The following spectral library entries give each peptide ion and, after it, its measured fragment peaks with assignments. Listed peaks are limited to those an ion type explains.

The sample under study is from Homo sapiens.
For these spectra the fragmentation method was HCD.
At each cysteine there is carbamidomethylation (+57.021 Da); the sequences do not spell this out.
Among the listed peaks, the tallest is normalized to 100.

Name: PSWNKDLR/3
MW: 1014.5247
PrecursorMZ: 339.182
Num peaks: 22
157.097 10 a_2
159.092 15 Imm-W
175.119 16 y_1
185.091 6 b_2
246.124 31 SW-CO internal
257.651 7 y_4-NH3++
274.118 21 SW internal
288.203 100 y_2
298.643 7 b_5-NH3++
323.187 7 y_5++
333.505 9 prec-NH3+++
353.160 4 b_3-H2O
364.669 3 b_6++
403.230 35 y_3
407.712 6 y_6-NH3++
416.228 8 y_6++
451.229 19 y_7-NH3++
459.742 38 y_7++
485.217 3 b_4
531.324 12 y_4
628.339 9 y_5-NH3
645.367 43 y_5
How sure: high

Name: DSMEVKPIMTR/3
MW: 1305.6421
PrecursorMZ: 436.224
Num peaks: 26
175.072 22 a_2
175.120 7 y_1
183.150 8 PI-CO internal
203.067 7 b_2
211.145 5 PI internal
228.172 7 VK internal
233.097 8 MT internal
259.142 2 y_2-NH3
261.092 17 ME internal
276.169 5 y_2
309.178 6 y_5++
316.098 3 b_3-H2O
360.160 2 MEV internal
364.712 2 y_6-NH3++
373.224 5 y_6++
390.182 2 y_3-NH3
407.210 18 y_3
478.276 11 y_8-H2O++
520.296 10 y_4
552.802 4 y_9++
599.341 3 y_5-H2O
600.322 4 y_5-NH3
617.348 100 y_5
745.444 11 y_6
844.511 6 y_7
973.561 2 y_8
How sure: high

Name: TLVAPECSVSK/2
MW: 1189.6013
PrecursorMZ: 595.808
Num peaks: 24
129.102 7 y_1-H2O
130.086 2 y_1-NH3
143.118 9 VA-CO internal
147.113 5 y_1
171.112 5 VA internal
185.164 3 LV-CO internal
187.144 100 a_2
213.159 3 LV internal
215.139 79 b_2
227.102 5 PE internal
234.144 4 y_2
268.165 3 VAP internal
314.207 19 b_3
387.133 8 PEC internal
403.688 28 y_7++
420.245 5 y_4
439.205 3 y_8++
474.166 3 PECS internal
573.233 3 PECSV internal
580.275 8 y_5
709.316 4 y_6
806.369 49 y_7
877.406 30 y_8
976.475 22 y_9
How sure: high

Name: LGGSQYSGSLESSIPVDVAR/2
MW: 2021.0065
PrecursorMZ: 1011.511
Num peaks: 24
101.071 6 Imm-Q
136.076 6 Imm-Y
175.119 18 y_1
246.157 3 y_2
315.167 3 b_4
330.141 4 GGSQ internal
345.224 21 y_3
443.225 7 b_5
460.252 7 y_4
578.294 8 a_6
606.289 6 b_6
656.373 100 y_6
769.459 3 y_7
819.364 3 b_9-H2O
837.375 4 b_9
856.488 6 y_8
943.522 28 y_9
1002.509 12 prec-H2O++
1072.565 22 y_10
1185.651 16 y_11
1272.683 7 y_12
1329.704 29 y_13
1416.733 36 y_14
1579.806 17 y_15
How sure: high